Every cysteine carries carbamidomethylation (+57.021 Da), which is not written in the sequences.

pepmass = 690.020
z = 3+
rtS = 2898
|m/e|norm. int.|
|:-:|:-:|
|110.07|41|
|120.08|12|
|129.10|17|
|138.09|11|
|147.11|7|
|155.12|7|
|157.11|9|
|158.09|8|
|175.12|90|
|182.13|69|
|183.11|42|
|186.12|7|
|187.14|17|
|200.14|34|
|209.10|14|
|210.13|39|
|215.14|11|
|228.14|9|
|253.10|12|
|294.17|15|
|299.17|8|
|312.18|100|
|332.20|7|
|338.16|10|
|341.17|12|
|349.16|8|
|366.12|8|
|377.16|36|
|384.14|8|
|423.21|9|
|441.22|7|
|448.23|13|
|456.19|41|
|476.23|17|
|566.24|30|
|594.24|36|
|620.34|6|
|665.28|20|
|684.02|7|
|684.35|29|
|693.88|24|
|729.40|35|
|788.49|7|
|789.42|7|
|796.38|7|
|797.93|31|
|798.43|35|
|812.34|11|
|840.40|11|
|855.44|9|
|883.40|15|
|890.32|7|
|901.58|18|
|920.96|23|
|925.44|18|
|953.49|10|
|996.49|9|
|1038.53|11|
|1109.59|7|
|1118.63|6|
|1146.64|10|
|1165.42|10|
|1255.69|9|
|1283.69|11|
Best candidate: QVMDHAFLLLSSEREHR (0.99)
Modifications: none
Protein match: Protein-glutamine gamma-glutamyltransferase 4 (TGM4, P49221)
Measured neutral mass: 2067.038 Da
What each peak is:
175.12 y1 +R
312.18 y2 +H
441.22 y3 +E
299.17 y4^2 +R
620.34 y10^2
693.88 y11^2 +F
729.40 y12^2 +A
797.93 y13^2 +H
855.44 y14^2 +D
920.96 y15^2 +M
228.14 b2 +QV
157.11 y1-H2O
158.09 y1-NH3
294.17 y2-H2O
423.21 y3-H2O
796.38 y6-NH3
883.40 y7-NH3
996.49 y8-NH3
1109.59 y9-NH3
789.42 y13-NH3^2
210.13 b2-H2O
341.17 b3-H2O
456.19 b4-H2O
594.24 b5-NH3
665.28 b6-NH3
812.34 b7-NH3
925.44 b8-NH3
1038.53 b9-NH3
200.14 a2
684.02 prec-H2O^3
684.35 prec-NH3^3
209.10 int HA
253.10 int DH
332.20 int AFL
384.14 int MDH
110.07 Imm-H
120.08 Imm-F
798.43 y13^2 13C

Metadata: Derived from Homo sapiens. Cleavage enzyme: trypsin. Acquired with HCD fragmentation.